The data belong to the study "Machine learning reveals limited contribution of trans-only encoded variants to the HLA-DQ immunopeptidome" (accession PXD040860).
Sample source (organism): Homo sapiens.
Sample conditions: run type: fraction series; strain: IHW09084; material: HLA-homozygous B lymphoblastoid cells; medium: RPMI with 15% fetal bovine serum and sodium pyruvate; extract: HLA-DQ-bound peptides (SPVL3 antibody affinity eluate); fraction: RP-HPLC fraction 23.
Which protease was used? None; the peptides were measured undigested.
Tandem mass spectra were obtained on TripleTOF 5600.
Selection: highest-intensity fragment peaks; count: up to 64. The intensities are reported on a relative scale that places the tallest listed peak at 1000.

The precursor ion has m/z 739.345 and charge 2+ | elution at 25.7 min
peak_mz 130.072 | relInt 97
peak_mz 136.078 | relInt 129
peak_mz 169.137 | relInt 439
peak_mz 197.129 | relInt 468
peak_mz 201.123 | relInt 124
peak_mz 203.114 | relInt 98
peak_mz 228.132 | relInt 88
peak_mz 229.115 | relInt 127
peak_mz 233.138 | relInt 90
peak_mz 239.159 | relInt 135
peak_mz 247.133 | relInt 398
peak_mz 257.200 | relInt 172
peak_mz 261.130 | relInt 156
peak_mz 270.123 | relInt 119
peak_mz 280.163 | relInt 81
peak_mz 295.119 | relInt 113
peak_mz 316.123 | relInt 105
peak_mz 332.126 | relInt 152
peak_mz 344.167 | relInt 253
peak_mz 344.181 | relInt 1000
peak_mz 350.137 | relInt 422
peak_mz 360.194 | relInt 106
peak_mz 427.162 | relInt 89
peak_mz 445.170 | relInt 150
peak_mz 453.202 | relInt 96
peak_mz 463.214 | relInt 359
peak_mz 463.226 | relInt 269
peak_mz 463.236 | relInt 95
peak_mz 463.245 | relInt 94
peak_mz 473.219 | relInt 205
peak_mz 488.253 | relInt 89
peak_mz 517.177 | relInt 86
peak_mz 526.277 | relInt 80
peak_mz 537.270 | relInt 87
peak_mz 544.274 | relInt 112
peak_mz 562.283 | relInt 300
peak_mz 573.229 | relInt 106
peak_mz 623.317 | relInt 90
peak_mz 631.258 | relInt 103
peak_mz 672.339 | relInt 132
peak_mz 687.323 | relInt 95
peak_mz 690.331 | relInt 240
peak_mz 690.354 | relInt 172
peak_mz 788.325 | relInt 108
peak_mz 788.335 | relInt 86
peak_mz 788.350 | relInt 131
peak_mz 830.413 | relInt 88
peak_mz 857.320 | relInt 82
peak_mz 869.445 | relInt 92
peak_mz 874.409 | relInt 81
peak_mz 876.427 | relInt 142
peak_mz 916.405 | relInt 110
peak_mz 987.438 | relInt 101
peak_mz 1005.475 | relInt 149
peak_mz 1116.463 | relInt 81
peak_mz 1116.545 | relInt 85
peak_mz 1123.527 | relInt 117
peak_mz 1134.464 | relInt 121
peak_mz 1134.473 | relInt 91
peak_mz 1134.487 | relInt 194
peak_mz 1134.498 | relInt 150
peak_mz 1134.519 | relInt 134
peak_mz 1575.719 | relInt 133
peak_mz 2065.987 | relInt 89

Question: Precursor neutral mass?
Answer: Subtract 1.00728 from the m/z and multiply the result by 2: 1476.675 Da.

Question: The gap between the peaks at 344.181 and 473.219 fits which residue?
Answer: Delta = 129.038; match: glutamate (E) (residue mass 129.043).

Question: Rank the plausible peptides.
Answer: TTM[Oxidation]IVQWEEPVE 0.99

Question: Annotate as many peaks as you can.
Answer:
m/z 229.115: y2-H2O
m/z 247.133: y2
m/z 332.126: b3-H2O
m/z 344.181: y3
m/z 350.137: b3
m/z 360.194: int M[Oxidation]IV
m/z 427.162: int WEE-H2O
m/z 445.170: int WEE
m/z 463.226: b4
m/z 473.219: y4
m/z 488.253: int M[Oxidation]IVQ
m/z 544.274: b5-H2O
m/z 562.283: b5
m/z 573.229: int QWEE
m/z 672.339: b6-H2O
m/z 690.354: b6
m/z 788.350: y6
m/z 876.427: b7
m/z 916.405: y7
m/z 1005.475: b8
m/z 1134.519: b9

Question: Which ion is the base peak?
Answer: Peak at m/z 344.181, assigned y3: the last 3 residues (PVE), charge 1+.

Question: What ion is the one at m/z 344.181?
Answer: You are looking at y3 at m/z 344.181, which corresponds to the last 3 residues (PVE), charge 1+.